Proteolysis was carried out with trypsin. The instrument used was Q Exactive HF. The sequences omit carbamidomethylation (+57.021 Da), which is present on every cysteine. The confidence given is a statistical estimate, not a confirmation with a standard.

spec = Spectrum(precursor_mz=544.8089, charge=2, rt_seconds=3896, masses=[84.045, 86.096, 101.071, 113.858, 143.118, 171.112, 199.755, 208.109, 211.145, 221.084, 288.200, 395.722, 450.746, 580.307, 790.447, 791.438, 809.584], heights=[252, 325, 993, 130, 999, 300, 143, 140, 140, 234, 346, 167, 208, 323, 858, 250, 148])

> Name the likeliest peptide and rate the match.
1. GIQPLYELR | 0.99

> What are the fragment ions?
y2+ (288.200), y4+ (580.307), y6+ (790.447), y6++ (395.722), b2+ (171.112), y7-H2O++ (450.746), a2+ (143.118), int(PL) (211.145), immonium E-H2O (84.045), immonium L/I (86.096), immonium Q (101.071)

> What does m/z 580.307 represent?
The peak at m/z 580.307 is the ion y4+, which here means the last 4 residues (YELR), charge 1+.

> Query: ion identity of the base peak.
m/z 143.118: a2+, the first 2 residues (GI), charge 1+, minus CO.

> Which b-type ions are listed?
b2.

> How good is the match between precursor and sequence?
theoretical_mz=544.8086; error=+0.6 ppm.